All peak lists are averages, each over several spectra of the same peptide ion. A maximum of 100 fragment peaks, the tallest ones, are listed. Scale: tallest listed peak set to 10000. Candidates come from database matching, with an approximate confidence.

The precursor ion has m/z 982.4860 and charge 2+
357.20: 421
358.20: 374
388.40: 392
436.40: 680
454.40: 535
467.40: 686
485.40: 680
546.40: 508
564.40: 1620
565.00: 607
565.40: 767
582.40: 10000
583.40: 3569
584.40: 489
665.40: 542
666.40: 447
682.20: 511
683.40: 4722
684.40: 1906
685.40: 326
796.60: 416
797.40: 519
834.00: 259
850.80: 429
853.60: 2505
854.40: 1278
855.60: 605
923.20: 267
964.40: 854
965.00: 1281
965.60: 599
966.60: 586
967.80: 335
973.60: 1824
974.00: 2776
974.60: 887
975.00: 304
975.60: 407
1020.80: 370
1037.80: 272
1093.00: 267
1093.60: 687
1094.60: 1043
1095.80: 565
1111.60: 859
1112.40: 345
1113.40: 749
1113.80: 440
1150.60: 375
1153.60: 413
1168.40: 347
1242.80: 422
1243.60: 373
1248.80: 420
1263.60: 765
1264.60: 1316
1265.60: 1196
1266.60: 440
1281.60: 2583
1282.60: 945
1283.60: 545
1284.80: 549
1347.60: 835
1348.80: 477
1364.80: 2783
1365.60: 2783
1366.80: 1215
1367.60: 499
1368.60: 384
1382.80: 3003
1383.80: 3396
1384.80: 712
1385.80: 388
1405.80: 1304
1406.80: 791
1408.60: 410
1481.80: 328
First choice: EDNTVYEFLGLTPPPGSK 99%
Elemental formula: C89H134N20O30
Calculated mass: 1962.9575 Da
Stretches of unproven order: E1-V5, F8-L9, P15-K18
Peak labels:
388.40,y4
467.40,y5-18
485.40,y5
564.40,y6-18
582.40,y6
583.40,y6 iso1
665.40,y7-18
683.40,y7
684.40,y7 iso1
796.60,y8
853.60,y9
854.40,y9 iso1
973.60,p-18^2+
1093.60,b9-18
1094.60,b9-17
1111.60,b9
1112.40,b9 iso1
1113.80,y11
1150.60,b10-18
1242.80,y12
1263.60,b11-18
1264.60,b11-17
1265.60,b11-17 iso1
1281.60,b11
1282.60,b11 iso1
1364.80,b12-18
1365.60,b12-17
1382.80,b12
1405.80,y13
1406.80,y13 iso1

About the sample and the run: This sample is of Danio rerio origin. Acquired with CID fragmentation. Expect fragment mass errors of up to 0.5 m/z.